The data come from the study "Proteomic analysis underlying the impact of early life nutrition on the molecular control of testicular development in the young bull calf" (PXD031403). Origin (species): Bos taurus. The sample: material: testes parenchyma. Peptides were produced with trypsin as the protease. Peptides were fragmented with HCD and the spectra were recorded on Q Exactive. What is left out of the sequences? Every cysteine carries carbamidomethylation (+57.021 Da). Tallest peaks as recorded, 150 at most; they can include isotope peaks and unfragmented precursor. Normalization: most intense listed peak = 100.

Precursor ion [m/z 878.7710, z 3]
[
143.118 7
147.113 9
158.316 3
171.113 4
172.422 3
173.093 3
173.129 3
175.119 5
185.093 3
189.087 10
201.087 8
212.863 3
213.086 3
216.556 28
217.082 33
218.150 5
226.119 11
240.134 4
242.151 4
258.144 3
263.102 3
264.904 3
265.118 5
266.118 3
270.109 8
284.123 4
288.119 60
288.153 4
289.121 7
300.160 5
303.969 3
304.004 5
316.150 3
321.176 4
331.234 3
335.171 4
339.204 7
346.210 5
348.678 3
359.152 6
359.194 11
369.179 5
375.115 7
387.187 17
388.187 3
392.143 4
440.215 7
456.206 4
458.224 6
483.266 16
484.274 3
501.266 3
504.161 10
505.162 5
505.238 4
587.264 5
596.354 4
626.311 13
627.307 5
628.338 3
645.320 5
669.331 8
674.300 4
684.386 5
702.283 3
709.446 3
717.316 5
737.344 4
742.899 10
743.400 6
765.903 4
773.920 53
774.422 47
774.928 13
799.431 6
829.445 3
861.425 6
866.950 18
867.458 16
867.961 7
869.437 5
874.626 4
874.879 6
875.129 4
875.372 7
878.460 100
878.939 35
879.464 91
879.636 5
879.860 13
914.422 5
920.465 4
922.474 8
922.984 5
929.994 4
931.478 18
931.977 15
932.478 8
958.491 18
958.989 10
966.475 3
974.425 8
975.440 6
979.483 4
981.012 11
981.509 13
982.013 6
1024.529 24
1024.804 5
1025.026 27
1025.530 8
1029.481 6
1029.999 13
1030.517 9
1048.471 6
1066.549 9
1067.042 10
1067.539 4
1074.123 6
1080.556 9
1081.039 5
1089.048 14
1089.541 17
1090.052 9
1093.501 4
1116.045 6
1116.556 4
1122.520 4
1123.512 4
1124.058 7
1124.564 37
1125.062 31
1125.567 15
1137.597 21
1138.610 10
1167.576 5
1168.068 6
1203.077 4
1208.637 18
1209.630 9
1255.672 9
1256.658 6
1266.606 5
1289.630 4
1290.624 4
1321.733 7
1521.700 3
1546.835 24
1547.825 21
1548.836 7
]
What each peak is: b3 (288.12), y14^2 (773.92), y14^2 iso1 (774.42), y21^2 (1124.56), b2 (217.08), y21^2 iso1 (1125.06), y19^2 iso1 (1025.03), y14 (1546.84), y19^2 (1024.53), y10 (1137.60), y14 iso1 (1547.83), y16^2 (866.95), y17^2 (931.48), y11 (1208.64), b4 (387.19), y20^2 iso1 (1089.54), y16^2 iso1 (867.46), y4 (483.27), y17^2 iso1 (931.98), y21^2 iso2 (1125.57), y20^2 (1089.05), y14^2 iso2 (774.93), y18^2 iso1 (981.51), internal-PQ (226.12), y18^2 (981.01), a4 (359.19), y10 iso1 (1138.61), a2 (189.09), y1 (147.11), y17-18^2 (922.47), y17^2 iso2 (932.48), internal-EA (201.09), y19^2 iso2 (1025.53), b3-18 (270.11), internal-AV-28 (143.12), y14 iso2 (1548.84), y12 (1321.73), y16^2 iso2 (867.96), b5-18 (440.22), b3 iso1 (289.12), internal-PQL (339.20), y21-17^2 (1116.05), b5 (458.22), y18^2 iso2 (982.01), b4-18 (369.18), b6 (587.26), y3 (346.21), y2 (218.15), y17-18^2 iso1 (922.98), internal-QL (242.15), y5 (596.35), b7 (674.30), internal-AV (171.11), internal-GEP (284.12), y21-17^2 iso1 (1116.56), internal-ESV (316.15), internal-QELL (484.27), y15-18^2 (829.45), b4 iso1 (388.19), internal-EA-28 (173.09)
Peptide call: SEAVAESVEGEPQLAGNQELLHQAK
Confidence: 99%
Explained intensity: 52%
Bond coverage: 17 of 24